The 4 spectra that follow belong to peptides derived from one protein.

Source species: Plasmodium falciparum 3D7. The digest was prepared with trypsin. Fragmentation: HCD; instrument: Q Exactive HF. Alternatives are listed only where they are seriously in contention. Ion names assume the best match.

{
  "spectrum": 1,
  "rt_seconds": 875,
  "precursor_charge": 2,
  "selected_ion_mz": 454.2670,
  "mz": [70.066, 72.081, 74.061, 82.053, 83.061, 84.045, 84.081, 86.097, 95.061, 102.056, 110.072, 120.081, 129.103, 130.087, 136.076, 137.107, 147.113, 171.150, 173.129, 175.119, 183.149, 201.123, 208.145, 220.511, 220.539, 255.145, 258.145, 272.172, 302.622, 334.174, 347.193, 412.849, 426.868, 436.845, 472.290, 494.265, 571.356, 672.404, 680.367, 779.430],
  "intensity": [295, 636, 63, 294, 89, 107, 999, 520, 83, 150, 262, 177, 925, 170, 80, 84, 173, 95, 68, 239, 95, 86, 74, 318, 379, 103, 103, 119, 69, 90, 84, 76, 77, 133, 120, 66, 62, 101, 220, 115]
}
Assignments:
mz,ion
72.08,immonium V
84.05,immonium E-H2O
84.08,immonium K-NH3
102.06,immonium E
120.08,immonium F
129.10,y1-H2O
130.09,y1-NH3
147.11,y1
258.15,y2-H2O
272.17,b5-H2O²⁺
334.17,internal SVF
347.19,y3
494.27,y4
680.37,y6
779.43,y7
Proposed sequence: KVSVFAEK, 0.99

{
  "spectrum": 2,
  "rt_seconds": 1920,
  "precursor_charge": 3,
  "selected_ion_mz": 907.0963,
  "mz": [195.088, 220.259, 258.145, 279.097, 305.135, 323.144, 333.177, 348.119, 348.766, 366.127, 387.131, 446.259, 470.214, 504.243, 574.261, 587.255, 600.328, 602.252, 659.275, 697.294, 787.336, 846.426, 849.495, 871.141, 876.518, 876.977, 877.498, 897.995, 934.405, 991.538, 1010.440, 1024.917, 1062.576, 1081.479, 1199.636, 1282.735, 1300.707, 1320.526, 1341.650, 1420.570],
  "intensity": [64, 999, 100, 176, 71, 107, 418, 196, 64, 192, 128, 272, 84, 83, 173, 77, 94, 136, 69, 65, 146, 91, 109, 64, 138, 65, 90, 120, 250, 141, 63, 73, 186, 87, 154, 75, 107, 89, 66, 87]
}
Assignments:
mz,ion
195.09,internal HG
258.15,y2-H2O
279.10,b2
323.14,internal HGQ
333.18,y3
348.12,b3-H2O
366.13,b3
387.13,internal PC(+57.02)E
446.26,y4
470.21,internal HGQF
574.26,a5
600.33,y11²⁺
602.25,b5
659.28,b6
787.34,b7
876.52,y8
934.41,b8
991.54,y9
1062.58,y10
1199.64,y11
1320.53,b11
Proposed sequence: YDSVHGQFPC(+57.02)EVTHADGFLLIGEK, 0.99

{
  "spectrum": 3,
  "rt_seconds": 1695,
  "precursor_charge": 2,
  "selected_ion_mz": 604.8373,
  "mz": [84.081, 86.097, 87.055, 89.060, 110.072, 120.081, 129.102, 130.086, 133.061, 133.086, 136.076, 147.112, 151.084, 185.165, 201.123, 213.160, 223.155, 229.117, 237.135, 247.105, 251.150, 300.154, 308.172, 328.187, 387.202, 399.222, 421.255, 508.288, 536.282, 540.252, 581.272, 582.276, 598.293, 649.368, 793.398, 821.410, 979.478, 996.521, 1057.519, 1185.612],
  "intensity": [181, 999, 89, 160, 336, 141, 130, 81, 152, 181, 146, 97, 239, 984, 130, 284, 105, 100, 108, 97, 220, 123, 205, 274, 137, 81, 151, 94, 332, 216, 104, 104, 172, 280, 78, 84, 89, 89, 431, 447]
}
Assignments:
mz,ion
86.10,immonium L/I
87.06,immonium N
110.07,immonium H
133.06,y1
185.17,a2
201.12,internal LD-CO
213.16,b2
223.16,internal HI-CO
229.12,internal LD
237.14,internal VH
247.11,y2
251.15,internal HI
300.15,internal DLA
308.17,internal AVH
328.19,b3
399.22,internal DLAV
421.26,internal LAVH
581.27,y5-NH3
598.29,y5
979.48,y9-NH3
996.52,y9
Proposed sequence: VLDLAVHITNN, 0.99

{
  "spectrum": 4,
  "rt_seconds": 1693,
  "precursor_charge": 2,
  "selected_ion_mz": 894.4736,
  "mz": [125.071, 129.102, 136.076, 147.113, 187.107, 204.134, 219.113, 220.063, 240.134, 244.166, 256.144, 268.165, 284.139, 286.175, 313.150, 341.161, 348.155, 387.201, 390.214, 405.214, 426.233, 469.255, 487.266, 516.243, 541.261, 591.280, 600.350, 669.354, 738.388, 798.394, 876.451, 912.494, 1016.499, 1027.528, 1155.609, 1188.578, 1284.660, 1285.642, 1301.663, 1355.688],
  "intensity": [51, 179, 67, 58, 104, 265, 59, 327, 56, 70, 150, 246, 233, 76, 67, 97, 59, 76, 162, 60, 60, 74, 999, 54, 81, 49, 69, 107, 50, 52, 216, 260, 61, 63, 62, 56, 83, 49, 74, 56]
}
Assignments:
mz,ion
129.10,y1-H2O
147.11,y1
187.11,b2
204.13,y2
219.11,internal FA
256.14,internal PW-CO
268.17,b3-H2O
284.14,internal PW
286.18,b3
313.15,internal PSQ
341.16,internal PWG
348.16,internal FAE
390.21,y3
405.21,internal SVFA
426.23,internal PSQI
469.26,y4-H2O
487.27,y4
600.35,y5
876.45,b8
912.49,y8
1027.53,y9
1155.61,y10
1188.58,b11
1284.66,y11
1301.66,b12
1355.69,y12
Proposed sequence: VSVFAEKDPSQIPWGK, 0.99

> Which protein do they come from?
Glyceraldehyde-3-phosphate dehydrogenase (PF3D7_1462800, Q8IKK7).

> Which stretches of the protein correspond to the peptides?
YDSVHGQFPCEVTHADGFLLIGEK (49-72), KVSVFAEK (73-80), VSVFAEKDPSQIPWGK (74-89), VLDLAVHITNN (327-337).

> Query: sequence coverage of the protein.
That is 52 of 337 residues, so 15%.